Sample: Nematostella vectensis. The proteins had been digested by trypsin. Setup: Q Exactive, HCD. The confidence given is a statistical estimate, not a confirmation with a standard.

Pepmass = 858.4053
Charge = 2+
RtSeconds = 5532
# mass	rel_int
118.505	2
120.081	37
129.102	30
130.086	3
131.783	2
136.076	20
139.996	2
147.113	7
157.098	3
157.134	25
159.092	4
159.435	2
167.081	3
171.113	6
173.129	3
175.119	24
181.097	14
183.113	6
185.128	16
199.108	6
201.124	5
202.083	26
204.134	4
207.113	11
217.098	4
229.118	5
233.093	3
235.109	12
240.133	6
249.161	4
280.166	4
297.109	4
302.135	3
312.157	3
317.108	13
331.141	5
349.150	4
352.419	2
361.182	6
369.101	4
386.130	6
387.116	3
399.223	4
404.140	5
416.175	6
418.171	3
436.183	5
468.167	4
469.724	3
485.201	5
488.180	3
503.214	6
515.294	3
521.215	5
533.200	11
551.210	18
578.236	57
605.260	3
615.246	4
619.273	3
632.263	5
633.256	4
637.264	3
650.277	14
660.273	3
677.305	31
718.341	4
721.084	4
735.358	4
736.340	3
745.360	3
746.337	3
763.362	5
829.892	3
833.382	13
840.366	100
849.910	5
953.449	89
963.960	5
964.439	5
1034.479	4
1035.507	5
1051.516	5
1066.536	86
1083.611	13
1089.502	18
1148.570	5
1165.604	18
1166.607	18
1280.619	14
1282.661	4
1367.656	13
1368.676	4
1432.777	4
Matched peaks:
* 120.081 = immonium F
* 129.102 = int VG-CO
* 136.076 = immonium Y
* 157.098 = int VG
* 175.119 = y1
* 202.083 = int SN
* 207.113 = a2
* 217.098 = b2-H2O
* 235.109 = b2
* 302.135 = int SDV
* 317.108 = int NSD
* 331.141 = b3-H2O
* 349.150 = b3
* 361.182 = y3
* 404.140 = int SNSD
* 416.175 = int NSDV
* 418.171 = b4-H2O
* 436.183 = b4
* 521.215 = y4
* 533.200 = b5-H2O
* 551.210 = b5
* 578.236 = y5
* 632.263 = b6-H2O
* 633.256 = b6-NH3
* 650.277 = b6
* 660.273 = y6-NH3
* 677.305 = y6
* 746.337 = b7-NH3
* 763.362 = b7
* 840.366 = y7
* 953.449 = y8
* 1066.536 = y9
* 1148.570 = y10-NH3
* 1165.604 = y10
* 1166.607 = y10 isotope
* 1280.619 = y11
* 1367.656 = y12
ID: FSNSDVIIYVGC[Carbamidomethyl]GER - 99%
Modified residues: carbamidomethylation on C12; Precursor mass error: -1.4 ppm; Explained intensity: 70%; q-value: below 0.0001; Species: Nematostella vectensis; Stretches of unproven order: F1-S2, G13-E14